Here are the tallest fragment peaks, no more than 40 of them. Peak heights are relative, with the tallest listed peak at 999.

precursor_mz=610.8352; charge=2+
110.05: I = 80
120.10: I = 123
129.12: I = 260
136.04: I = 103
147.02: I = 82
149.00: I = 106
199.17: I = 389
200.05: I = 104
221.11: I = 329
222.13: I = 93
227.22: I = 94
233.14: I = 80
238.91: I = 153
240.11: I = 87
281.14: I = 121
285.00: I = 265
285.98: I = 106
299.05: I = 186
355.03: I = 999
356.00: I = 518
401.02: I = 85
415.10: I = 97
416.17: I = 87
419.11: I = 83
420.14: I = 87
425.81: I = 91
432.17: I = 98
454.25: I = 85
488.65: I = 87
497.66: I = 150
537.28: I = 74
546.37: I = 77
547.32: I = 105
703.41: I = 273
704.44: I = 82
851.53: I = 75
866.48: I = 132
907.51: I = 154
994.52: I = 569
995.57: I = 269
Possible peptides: {"LLSGFGVDREK": "99%"}
Modified residues: none | Molecular formula: C54H89N15O17 | Theoretical neutral mass: 1219.6561 Da | Error: -0.2 ppm | Bonds covered: 7 of 10 | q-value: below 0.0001 | Organism: Mus musculus | Measured neutral mass: 1219.656 Da
Fragment ions: 120.10 immonium F; 129.12 y1-H2O+; 147.02 y1+; 199.17 a2+; 227.22 b2+; 425.81 y7++; 432.17 y3+; 454.25 y8++; 547.32 y4+; 703.41 y6+; 704.44 y6+ isotope; 907.51 y8+; 994.52 y9+; 995.57 y9+ isotope

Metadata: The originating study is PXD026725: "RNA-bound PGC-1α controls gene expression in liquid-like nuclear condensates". The sample material stems from Mus musculus. Protein digestion was performed with trypsin. Fragment masses are of low resolution, good to about 0.5 m/z.